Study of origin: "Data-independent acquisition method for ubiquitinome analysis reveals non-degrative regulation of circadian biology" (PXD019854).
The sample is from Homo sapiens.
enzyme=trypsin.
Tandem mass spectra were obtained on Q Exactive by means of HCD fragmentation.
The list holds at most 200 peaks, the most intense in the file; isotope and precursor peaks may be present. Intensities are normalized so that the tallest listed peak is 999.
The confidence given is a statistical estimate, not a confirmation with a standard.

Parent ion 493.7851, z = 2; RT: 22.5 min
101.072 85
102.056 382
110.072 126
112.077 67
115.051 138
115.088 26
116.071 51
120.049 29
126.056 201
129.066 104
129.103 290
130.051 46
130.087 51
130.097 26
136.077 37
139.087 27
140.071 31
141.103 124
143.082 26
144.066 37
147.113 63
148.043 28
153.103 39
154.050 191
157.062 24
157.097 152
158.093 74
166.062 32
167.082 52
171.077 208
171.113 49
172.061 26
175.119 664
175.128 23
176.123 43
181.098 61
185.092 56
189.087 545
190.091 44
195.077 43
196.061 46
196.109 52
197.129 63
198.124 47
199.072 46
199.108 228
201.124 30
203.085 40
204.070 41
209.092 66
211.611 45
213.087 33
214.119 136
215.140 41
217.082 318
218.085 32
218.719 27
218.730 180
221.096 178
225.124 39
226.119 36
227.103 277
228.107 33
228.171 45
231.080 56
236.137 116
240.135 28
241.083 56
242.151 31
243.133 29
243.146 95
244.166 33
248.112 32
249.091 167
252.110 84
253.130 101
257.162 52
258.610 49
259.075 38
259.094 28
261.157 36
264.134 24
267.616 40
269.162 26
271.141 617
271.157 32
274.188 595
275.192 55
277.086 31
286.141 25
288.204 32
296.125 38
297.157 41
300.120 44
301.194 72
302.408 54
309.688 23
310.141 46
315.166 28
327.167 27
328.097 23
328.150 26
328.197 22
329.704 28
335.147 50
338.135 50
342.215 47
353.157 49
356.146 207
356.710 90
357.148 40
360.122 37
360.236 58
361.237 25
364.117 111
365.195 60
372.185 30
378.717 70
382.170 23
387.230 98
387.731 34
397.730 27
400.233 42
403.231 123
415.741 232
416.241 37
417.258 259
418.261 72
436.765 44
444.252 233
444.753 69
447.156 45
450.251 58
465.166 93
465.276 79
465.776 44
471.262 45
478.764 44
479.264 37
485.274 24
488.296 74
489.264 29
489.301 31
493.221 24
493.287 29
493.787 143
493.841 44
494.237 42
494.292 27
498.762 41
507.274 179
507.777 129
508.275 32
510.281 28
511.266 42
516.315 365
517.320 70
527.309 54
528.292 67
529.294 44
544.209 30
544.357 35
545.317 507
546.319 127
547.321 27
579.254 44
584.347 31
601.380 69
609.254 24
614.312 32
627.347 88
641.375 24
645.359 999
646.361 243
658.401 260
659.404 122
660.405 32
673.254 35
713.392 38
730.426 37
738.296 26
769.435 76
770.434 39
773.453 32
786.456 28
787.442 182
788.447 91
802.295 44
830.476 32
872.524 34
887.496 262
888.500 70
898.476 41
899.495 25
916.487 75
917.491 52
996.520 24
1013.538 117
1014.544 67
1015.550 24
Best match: VK(gg)ELEVR
Confidence: high
Chemical formula: C42H75N13O14; Monoisotopic mass: 985.5556 Da; Precursor mass error: +0.0 ppm; Matched intensity: 27%; Bonds covered: 6 of 6; Order taken from the database: none
What each peak is: 175.119 -> y1 | 274.188 -> y2 | 403.231 -> y3 | 516.315 -> y4 | 645.359 -> y5 | 887.496 -> y6 | 444.252 -> y6^2+ | 342.215 -> b2 | 471.262 -> b3 | 584.347 -> b4 | 713.392 -> b5 | 158.093 -> y1-NH3 | 257.162 -> y2-NH3 | 627.347 -> y5-H2O | 485.274 -> prec-NH3^2+ | 493.787 -> prec^2+ | 614.312 -> internal K(gg)ELE | 102.056 -> imm(E) | 176.123 -> y1 isotope | 275.192 -> y2 isotope | 444.753 -> y6^2+ isotope | 494.292 -> prec^2+ isotope | 517.320 -> y4 isotope | 646.361 -> y5 isotope | 888.500 -> y6 isotope